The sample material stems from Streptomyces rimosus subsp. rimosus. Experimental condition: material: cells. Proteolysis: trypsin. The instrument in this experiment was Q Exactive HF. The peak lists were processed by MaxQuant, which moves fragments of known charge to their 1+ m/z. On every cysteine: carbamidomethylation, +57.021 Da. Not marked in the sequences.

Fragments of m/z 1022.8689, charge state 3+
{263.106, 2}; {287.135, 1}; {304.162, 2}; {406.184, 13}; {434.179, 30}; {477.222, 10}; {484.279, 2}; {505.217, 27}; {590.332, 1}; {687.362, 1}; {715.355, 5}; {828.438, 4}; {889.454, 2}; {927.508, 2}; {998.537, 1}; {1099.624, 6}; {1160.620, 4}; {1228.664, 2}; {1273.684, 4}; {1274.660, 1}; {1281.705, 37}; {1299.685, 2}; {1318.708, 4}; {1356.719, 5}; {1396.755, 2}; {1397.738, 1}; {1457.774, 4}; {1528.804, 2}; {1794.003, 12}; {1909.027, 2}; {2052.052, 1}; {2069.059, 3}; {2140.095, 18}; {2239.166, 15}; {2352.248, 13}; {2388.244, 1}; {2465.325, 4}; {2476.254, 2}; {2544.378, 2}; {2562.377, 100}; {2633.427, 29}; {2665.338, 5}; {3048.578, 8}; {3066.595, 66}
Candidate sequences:
1) [-17.0265]-QQGHAPLLVACDLQRPNAVNQLSVVAER - probable
PTMs: cyclisation to pyroglutamate on the N-terminus; Matched intensity: 87%; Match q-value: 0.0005; Protein: Signal recognition particle protein (ffh, A0ABY3YXF2); Location: 126-153; Species: Streptomyces rimosus
Annotated peaks: 2562.377 -> y23 | 3066.595 -> parent | 1281.705 -> y23(2+) | 434.179 -> b4 | 2633.427 -> y24 | 505.217 -> b5 | 2140.095 -> y19 | 2239.166 -> y20 | 406.184 -> a4 | 2352.248 -> y21 | 1794.003 -> y16 | 477.222 -> a5 | 715.355 -> b7 | 2465.325 -> y22 | 828.438 -> b8 | 2069.059 -> y18 | 927.508 -> b9 | 2476.254 -> b23-18 | 2544.378 -> y23-18 | 1909.027 -> y17 | 1396.755 -> y13 | 304.162 -> y2 | 287.135 -> y2-17 | 687.362 -> a7 | 998.537 -> b10 | 2052.052 -> b19